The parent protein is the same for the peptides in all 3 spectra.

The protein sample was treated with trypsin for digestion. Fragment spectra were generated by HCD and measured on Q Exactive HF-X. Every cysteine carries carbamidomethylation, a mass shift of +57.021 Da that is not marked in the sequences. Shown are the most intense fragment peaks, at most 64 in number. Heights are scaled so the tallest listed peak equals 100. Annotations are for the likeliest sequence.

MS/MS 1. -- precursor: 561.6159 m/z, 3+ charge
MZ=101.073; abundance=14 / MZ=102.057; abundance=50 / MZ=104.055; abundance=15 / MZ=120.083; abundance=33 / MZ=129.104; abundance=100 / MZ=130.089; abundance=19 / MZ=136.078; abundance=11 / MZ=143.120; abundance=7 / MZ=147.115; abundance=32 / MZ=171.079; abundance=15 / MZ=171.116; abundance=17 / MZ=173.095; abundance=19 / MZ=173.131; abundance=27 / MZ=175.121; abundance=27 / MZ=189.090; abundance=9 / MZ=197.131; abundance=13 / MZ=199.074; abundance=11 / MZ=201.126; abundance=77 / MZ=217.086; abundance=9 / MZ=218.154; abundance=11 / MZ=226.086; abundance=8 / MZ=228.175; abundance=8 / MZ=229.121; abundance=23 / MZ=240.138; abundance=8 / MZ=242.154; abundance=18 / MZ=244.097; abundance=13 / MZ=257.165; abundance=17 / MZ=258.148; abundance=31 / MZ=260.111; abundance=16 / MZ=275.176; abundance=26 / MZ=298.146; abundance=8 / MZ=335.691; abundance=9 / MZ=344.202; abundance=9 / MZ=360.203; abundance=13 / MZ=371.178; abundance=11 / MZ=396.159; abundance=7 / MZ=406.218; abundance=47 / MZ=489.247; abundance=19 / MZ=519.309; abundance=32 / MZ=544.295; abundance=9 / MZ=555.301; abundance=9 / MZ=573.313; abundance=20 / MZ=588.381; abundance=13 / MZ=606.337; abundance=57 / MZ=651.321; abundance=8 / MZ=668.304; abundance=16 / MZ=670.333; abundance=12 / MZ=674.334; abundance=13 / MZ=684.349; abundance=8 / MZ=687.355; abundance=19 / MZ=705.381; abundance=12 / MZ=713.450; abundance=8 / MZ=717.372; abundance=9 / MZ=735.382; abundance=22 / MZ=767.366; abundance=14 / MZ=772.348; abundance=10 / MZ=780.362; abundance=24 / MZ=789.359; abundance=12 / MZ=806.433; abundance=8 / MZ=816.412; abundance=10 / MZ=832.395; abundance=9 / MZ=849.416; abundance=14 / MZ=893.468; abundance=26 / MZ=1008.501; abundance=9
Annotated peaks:
mz,ion
129.10,y1-H2O
606.34,y5
102.06,a1
406.22,y3
120.08,F immonium
147.12,y1
519.31,y4
258.15,y2-NH3
275.18,y2
735.38,y6
573.31,b5-H2O
687.36,b6-H2O
130.09,y1-NH3
257.17,y2-H2O
104.06,M immonium
101.07,Q immonium
199.07,b2-H2O
717.37,y6-H2O
832.40,y7-NH3
217.09,b2
189.09,a2
298.15,b3-H2O
684.35,y11++
Plausible peptides:
1) ESVKFNENESLMQK - 0.99
Looks chimeric with: EEHIAAEIDNAENAR, 3+, precursor 561.27. Ions: y1 175.12, y3 360.20, b3 396.16, y4 489.25, b6 651.32, y6 674.33, b7 780.36, y7 789.36

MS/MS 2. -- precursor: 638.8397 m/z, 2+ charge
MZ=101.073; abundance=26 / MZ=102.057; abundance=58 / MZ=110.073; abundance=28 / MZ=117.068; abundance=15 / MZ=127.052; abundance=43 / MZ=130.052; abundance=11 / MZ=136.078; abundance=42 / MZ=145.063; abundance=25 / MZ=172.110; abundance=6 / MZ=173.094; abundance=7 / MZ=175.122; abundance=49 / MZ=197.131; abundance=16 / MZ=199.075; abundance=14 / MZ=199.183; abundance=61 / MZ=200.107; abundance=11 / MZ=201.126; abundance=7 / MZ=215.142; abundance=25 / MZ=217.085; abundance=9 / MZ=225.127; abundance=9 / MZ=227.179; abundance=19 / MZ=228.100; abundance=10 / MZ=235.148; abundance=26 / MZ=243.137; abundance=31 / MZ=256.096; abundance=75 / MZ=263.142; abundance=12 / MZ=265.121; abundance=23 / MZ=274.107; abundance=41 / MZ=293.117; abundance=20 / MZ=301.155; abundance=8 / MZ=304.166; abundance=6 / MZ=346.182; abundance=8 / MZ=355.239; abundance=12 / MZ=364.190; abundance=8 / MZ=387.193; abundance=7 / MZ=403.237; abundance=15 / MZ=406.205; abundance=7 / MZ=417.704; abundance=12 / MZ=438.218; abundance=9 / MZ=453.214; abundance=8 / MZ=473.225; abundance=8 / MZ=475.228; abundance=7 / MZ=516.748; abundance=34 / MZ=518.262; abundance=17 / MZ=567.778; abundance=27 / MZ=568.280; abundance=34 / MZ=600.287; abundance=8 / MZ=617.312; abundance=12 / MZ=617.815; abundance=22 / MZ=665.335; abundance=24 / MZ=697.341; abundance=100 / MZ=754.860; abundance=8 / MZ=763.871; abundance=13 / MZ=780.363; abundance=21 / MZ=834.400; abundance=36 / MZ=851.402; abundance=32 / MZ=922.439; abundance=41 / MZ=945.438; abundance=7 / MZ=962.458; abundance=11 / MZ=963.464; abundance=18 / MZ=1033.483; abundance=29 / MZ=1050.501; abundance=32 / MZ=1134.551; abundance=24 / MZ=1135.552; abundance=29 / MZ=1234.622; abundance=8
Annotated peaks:
mz,ion
199.18,a2
102.06,E immonium
175.12,y1
922.44,y8
516.75,y9-H2O++
1050.50,y9
851.40,y7
101.07,Q immonium
665.34,y5
780.36,y6
227.18,b2
518.26,y4
403.24,y3
355.24,b3
453.21,y8-NH3++
304.17,y2
Plausible peptides:
1) LIQAADFDVER - 0.99
Looks chimeric with: GSELEYVTAQHPFYDR, 3+, precursor 637.98. Ions: b2 145.06, b3 274.11, b4 387.19, y4 600.29, y5 697.34, y6 834.40, y7 962.46, y9 1134.55

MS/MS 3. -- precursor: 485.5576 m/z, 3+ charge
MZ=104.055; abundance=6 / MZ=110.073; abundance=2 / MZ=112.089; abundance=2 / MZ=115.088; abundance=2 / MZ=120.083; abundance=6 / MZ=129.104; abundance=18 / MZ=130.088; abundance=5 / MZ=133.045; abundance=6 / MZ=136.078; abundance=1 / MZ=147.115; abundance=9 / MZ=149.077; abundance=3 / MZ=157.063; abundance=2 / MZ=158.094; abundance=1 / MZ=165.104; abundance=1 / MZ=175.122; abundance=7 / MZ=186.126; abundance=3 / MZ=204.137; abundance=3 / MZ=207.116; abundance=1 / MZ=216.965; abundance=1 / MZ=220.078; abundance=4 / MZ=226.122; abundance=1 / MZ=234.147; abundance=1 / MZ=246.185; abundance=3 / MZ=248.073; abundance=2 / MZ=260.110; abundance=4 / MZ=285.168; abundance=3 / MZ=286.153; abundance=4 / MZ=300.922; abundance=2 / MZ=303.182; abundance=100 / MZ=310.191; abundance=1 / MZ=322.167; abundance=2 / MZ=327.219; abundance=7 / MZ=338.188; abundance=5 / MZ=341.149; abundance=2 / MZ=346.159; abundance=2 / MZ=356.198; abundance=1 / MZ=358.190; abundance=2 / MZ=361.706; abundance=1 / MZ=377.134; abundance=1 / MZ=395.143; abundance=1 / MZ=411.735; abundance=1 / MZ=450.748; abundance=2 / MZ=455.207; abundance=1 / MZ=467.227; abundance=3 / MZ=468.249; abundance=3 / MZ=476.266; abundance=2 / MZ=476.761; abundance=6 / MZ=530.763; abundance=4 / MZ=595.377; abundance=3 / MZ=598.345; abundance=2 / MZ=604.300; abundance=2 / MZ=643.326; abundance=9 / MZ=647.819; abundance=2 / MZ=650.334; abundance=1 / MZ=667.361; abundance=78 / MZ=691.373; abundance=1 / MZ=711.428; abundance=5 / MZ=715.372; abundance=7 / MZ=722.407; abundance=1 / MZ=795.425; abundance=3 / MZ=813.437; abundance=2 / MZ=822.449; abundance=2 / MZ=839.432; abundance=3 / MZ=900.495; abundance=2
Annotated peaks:
mz,ion
129.10,y1-H2O
147.12,y1
715.37,y6
120.08,F immonium
133.05,a1
130.09,y1-NH3
530.76,y9++
220.08,a2
246.19,y2
604.30,y10++
248.07,b2
647.82,y11++
900.50,y8
450.75,y8++
358.19,y6++
395.14,b3
377.13,b3-H2O
Plausible peptides:
1) CSFCGKPQDEVK - 0.99

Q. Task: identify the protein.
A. ATP-dependent Clp protease ATP-binding subunit ClpX (clpX, A0A1D2K6L5, Brochothrix thermosphacta).

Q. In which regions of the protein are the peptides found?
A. CSFCGKPQDEVK (12-23), LIQAADFDVER (164-174), ESVKFNENESLMQK (271-284).

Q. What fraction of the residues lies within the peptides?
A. The coverage comes to 37 of 417 residues, or 9%.